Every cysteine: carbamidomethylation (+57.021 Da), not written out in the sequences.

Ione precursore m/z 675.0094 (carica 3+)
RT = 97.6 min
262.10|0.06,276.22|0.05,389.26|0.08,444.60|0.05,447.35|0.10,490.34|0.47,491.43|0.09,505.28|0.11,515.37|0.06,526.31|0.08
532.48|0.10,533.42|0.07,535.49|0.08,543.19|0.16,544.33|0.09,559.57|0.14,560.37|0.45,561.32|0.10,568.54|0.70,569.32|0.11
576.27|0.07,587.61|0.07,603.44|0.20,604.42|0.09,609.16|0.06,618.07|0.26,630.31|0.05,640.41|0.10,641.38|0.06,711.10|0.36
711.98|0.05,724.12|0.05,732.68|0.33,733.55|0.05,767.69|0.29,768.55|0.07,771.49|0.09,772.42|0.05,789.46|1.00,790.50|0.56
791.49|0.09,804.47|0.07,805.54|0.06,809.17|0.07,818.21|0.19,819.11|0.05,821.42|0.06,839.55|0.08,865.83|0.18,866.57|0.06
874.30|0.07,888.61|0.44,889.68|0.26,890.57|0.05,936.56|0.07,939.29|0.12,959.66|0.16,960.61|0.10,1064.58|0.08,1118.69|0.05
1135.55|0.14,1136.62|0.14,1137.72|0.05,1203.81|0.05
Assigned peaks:
- b2, 262.10
- y2, 276.22
- y3, 389.26
- b4, 447.35
- y4, 490.34
- y4 iso1, 491.43
- y10-H2O++, 535.49
- b10-H2O++, 559.57
- b5, 560.37
- b5 iso1, 561.32
- b10++, 568.54
- y5, 603.44
- y5 iso1, 604.42
- b11++, 618.07
- b13++, 711.10
- y13++, 732.68
- b14++, 767.69
- y7-H2O, 771.49
- y7-H2O iso1, 772.42
- y7, 789.46
- y7 iso1, 790.50
- b7-NH3, 804.47
- b15++, 818.21
- b7, 821.42
- y8, 888.61
- y8 iso1, 889.68
- b8, 936.56
- b17++, 939.29
- y9, 959.66
- y9 iso1, 960.61
- b9, 1064.58
- b10, 1135.55
Hits: {"FNNAINFDQAVDALTIEK": "99%"}
Modified residues: none; Molecular formula: C90H139N23O30; Theoretical neutral mass: 2022.0058 Da; Backbone bonds with an ion: 13 of 17; Measured neutral mass: 2022.006 Da; Residues whose order the peaks leave open: F1-N2, N3-A4, N6-F7, D12-A13

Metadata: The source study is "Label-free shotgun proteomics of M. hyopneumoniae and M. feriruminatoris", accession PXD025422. The study's record names Mesomycoplasma hyopneumoniae 232 and Mycoplasma feriruminatoris. Recorded for this sample: strain: 232; material: cells; medium: Hayflick medium without glucose with 0.5% sodium pyruvate; time: 48 h growth. Cleaved with trypsin. MS2 spectra: CID, acquired on LTQ Orbitrap Velos. The fragment scans are low resolution (about ±0.5 m/z).